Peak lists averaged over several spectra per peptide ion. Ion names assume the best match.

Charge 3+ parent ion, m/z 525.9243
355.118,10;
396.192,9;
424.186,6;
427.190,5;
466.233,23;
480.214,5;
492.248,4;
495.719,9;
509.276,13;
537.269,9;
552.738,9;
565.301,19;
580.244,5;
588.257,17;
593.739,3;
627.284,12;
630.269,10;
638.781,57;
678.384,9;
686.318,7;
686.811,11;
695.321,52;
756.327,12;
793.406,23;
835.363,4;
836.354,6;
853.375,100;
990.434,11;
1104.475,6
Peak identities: 480.214 y4, 627.284 y5 +F, 756.327 y6 +E, 853.375 y7 +P, 427.190 y7++, 990.434 y8 +H, 495.719 y8++, 1104.475 y9 +N, 552.738 y9++, 588.257 y10++ +A, 638.781 y11++ +T, 695.321 y12++ +I, 835.363 y7-H2O, 836.354 y7-NH3, 630.269 y11-NH3++, 686.318 y12-H2O++, 686.811 y12-NH3++, 466.233 b9-H2O++, 424.186 internal TANH
Top hit: SVITANHPEFSSMR (firm, 99%)
Formula: C67H106N20O22S
Theoretical neutral mass: 1574.7511 Da
Matched intensity: 78%

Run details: Origin (species): Zea mays. Note that fragmentation was by CID.